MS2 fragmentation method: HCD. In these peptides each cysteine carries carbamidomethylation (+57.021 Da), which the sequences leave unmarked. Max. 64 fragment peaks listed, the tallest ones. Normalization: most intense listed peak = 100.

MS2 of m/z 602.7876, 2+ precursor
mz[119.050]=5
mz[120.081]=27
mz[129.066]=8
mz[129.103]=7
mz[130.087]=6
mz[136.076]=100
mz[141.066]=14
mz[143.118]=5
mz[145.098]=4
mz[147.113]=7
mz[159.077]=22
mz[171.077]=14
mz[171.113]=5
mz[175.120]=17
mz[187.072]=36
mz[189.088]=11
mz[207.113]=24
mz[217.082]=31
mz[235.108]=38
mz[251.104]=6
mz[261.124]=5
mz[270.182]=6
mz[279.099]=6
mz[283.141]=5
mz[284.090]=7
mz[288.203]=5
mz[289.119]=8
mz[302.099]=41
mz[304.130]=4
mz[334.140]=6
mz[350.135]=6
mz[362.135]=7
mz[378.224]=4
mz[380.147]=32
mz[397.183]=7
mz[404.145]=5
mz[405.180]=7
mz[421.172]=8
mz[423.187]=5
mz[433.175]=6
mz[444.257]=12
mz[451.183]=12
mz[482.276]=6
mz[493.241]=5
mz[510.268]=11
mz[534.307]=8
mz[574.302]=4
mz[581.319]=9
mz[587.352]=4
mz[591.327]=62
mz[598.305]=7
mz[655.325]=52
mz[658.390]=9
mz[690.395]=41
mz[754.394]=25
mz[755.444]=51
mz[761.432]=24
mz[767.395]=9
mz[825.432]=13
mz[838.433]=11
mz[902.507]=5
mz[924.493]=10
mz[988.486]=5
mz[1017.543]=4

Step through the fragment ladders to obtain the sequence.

Converting the precursor at m/z 602.7876 (2+) to neutral mass gives 1203.561 Da.

The y series is read from the C-terminus and starts from water plus a proton (19.018):
y1 175.120: +156.102 = R
y2 288.203: +113.083 = L/I
y4 598.305: +310.102 = a gap that may be M(+15.99) + Y (this step gives no order)
y5 655.325: +57.020 = G
y6 754.394: +99.069 = V
y7 825.432: +71.038 = A
y8 988.486: +163.054 = Y
From the end of the y ladder to the whole peptide (MH+): 216.08 = a gap that may be D + T, or E + S (this step gives no order)

b ions read from the N-terminal end; the starting point is a proton (1.007):
b2 217.082: +216.075 = a gap that may be D + T, or E + S (this step gives no order)
b3 380.147: +163.065 = Y
b4 451.183: +71.036 = A

Combined: <gap 216.075>YAVG<gap 310.102>LR. These steps give only the mass of each gap. Read L as L or I.

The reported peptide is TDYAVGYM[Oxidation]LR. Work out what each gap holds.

216.075 Da is TD, whose residues add up to 216.075.
310.102 Da is YM[Oxidation], whose residues add up to 310.099.
Whole peptide: calculated 1203.559 Da, measured 1203.561.

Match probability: 99%
Fragment annotation:
immonium Y: 136.076
y1: 175.120
a2: 189.088
b2: 217.082
y2: 288.203
int. DYA: 350.135
b3-H2O: 362.135
b3: 380.147
a4: 423.187
b4-H2O: 433.175
b4: 451.183
y4-CH4SO: 534.307
y5-CH4SO: 591.327
y4: 598.305
y5: 655.325
y6-CH4SO: 690.395
y6: 754.394
y7-CH4SO: 761.432
y7: 825.432
y8-CH4SO: 924.493
y8: 988.486